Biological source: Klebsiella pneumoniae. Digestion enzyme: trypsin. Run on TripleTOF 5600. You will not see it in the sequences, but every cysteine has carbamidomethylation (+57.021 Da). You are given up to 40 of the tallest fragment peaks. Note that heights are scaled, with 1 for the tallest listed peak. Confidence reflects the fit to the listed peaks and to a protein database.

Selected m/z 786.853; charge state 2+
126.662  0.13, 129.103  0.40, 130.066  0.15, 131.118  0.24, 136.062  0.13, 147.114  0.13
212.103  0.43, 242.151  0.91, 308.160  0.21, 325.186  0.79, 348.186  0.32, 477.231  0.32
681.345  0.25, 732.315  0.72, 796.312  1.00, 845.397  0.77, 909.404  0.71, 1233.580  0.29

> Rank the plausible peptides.
IQT[+79.9663]QLIGM[+15.9949]DEGSGK (secure)

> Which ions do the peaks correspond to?
129.103 = y1-H2O+, 147.114 = y1+, 242.151 = b2+, 325.186 = b3-H3PO4+, 348.186 = y4+, 477.231 = y5+, 732.315 = y8-CH4SO+, 796.312 = y8+, 845.397 = y9-CH4SO+, 909.404 = y9+, 1233.580 = y12-H3PO4+

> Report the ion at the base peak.
Peak at m/z 796.312, assigned y8+: the last 8 residues (GMDEGSGK), charge 1+.

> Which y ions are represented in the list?
y1, y4, y5, y8 and y9.

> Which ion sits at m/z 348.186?
The m/z 348.186 peak is y4+, meaning the last 4 residues (GSGK), charge 1+.

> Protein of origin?
PTS lactose transporter subunit IIA (chbA_2, A0A060VD99), residues 54 to 67 (not unique: other genes encoding it, 2).